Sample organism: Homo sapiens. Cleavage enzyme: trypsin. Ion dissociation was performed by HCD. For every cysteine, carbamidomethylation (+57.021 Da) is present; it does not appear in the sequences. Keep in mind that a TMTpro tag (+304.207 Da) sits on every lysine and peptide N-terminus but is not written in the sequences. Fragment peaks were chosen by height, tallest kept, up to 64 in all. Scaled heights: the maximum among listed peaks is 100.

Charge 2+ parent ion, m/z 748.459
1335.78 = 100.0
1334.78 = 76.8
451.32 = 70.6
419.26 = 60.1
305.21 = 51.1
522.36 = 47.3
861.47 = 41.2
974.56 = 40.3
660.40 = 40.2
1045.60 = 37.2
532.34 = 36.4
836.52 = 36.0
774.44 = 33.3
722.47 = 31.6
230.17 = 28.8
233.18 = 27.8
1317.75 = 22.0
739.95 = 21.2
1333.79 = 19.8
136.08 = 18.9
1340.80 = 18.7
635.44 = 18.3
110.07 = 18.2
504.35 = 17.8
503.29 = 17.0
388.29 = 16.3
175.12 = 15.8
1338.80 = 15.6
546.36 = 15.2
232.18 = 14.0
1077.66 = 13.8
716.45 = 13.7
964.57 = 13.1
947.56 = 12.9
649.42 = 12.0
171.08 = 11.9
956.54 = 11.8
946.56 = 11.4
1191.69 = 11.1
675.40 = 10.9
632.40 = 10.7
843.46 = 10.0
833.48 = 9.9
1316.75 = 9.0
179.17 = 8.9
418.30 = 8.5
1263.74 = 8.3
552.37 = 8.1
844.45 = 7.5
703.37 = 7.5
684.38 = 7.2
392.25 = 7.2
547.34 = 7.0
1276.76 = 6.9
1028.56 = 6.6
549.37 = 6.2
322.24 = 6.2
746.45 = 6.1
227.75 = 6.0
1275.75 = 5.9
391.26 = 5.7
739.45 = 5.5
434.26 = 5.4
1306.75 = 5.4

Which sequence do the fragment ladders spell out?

From precursor m/z 748.459 and charge 2+, the neutral mass comes to 1494.903 Da.

With water plus a proton (19.018) as the starting point, the y ladder from the C-terminus reads:
y1 451.32: +432.30 = K(+304.21)
y2 522.36: +71.04 = A
y3 635.44: +113.08 = L/I
y4 722.47: +87.03 = S
y5 836.52: +114.05 = N
y6 964.57: +128.05 = Q
y7 1077.66: +113.09 = L/I
Subtracting the last y ion from MH+: 418.25 = N with the terminal +304.21

The b ladder begins at 1.007 (a proton) and is read from the N-terminus:
b1 419.26: +418.25 = N with the terminal +304.21
b2 532.34: +113.08 = L/I
b3 660.40: +128.06 = Q
b4 774.44: +114.04 = N
b5 861.47: +87.03 = S
b6 974.56: +113.09 = L/I
b7 1045.60: +71.04 = A
What remains between the final b ion and the whole peptide (MH+, less water)? 432.30 = K(+304.21)

We match the spectrum to NLQNSLAK, calculated mass 1494.902 Da. The mass differences alone cannot distinguish L from I.

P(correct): 0.99
Ion assignments:
  451.32 y1
  419.26 b1
  305.21 tag ion
  522.36 y2
  861.47 b5
  974.56 b6
  660.40 b3
  1045.60 b7
  532.34 b2
  836.52 y5
  774.44 b4
  722.47 y4
  739.95 parent-NH3^2
  635.44 y3
  504.35 a2
  1077.66 y7
  964.57 y6
  947.56 y6-H2O M+1
  956.54 b6-H2O
  946.56 y6-H2O
  632.40 a3
  843.46 b5-H2O
  833.48 a5
  844.45 b5-NH3
  1028.56 b7-NH3
  746.45 a4
  391.26 a1
  739.45 parent-H2O^2